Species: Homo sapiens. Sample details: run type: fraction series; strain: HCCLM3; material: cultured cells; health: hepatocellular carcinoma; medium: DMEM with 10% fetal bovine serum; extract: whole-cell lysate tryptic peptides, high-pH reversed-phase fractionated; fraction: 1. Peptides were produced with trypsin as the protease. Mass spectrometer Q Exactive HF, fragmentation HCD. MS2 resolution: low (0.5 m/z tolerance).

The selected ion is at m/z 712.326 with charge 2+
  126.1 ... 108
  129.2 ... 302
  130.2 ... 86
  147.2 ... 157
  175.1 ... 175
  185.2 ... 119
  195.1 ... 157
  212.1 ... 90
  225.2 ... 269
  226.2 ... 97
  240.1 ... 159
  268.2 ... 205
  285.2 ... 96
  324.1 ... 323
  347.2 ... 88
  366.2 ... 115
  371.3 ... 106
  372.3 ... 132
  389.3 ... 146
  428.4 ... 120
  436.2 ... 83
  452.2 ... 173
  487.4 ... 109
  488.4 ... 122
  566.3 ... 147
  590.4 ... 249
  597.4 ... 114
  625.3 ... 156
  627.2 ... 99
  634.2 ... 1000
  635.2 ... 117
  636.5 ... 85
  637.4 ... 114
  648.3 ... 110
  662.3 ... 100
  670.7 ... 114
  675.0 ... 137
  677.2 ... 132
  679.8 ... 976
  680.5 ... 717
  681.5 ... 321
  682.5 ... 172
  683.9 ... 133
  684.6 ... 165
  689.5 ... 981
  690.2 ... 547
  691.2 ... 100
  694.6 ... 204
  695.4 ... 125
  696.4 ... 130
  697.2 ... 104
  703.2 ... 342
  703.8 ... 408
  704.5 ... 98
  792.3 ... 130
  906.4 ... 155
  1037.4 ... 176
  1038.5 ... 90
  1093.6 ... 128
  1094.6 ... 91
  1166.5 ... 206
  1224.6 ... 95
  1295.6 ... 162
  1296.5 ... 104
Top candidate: KEEMNSDTSVQR - 0.90
Modified residues: none
Formula: C55H94N18O24S
Monoisotopic mass: 1422.6409 Da
Cleavages seen: 7 of 11
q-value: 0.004
Protein: tRNA (carboxymethyluridine(34)-5-O)-methyltransferase ALKBH8 (ALKBH8, Q96BT7)
Taxon: Homo sapiens
Order not shown by the fragments: S6-D7, T8-Q11
Assigned peaks: 703.2 -> parent-H2O++ | 590.4 -> y5 | 1166.5 -> y10 | 1037.4 -> y9 | 175.1 -> y1 | 1295.6 -> y11 | 240.1 -> b2-H2O | 625.3 -> b11++ | 906.4 -> y8 | 792.3 -> y7 | 648.3 -> y11++ | 1296.5 -> y11 isotope | 285.2 -> y2-H2O | 1038.5 -> y9 isotope